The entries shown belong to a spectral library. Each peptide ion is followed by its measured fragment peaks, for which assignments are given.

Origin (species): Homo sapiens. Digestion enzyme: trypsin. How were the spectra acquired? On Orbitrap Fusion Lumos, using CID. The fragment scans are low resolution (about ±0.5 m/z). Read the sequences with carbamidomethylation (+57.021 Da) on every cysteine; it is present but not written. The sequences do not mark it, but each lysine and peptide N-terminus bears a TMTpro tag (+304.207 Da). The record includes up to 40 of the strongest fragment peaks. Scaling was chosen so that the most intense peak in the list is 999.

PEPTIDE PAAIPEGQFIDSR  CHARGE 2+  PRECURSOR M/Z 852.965
262.08=92 y2
445.26=60 a2
473.25=178 b2
490.15=24 y4
516.15=51
543.47=35
544.28=522 b3
545.11=31 b3 M+1
629.39=118 a4
656.25=39
657.39=793 b4
658.50=29 b4 M+1
787.12=40
788.03=25
796.34=86
821.10=258
822.27=171
837.88=32
844.03=52 precursor-H2O^2
883.41=68 b6
1031.12=38
1048.47=999 y9
1049.53=62 y9 M+1
1068.45=38 b8
1161.47=198 y10
1162.73=33
1215.59=25
1232.61=104 y11
1288.54=34
1303.53=48 y12
1328.70=44 b10
1400.59=87
1443.68=443 b11
1444.83=46 b11 M+1
1475.67=59
1545.71=75
1546.76=32
1547.64=150
1548.73=52
1549.84=669
Match probability: 0.99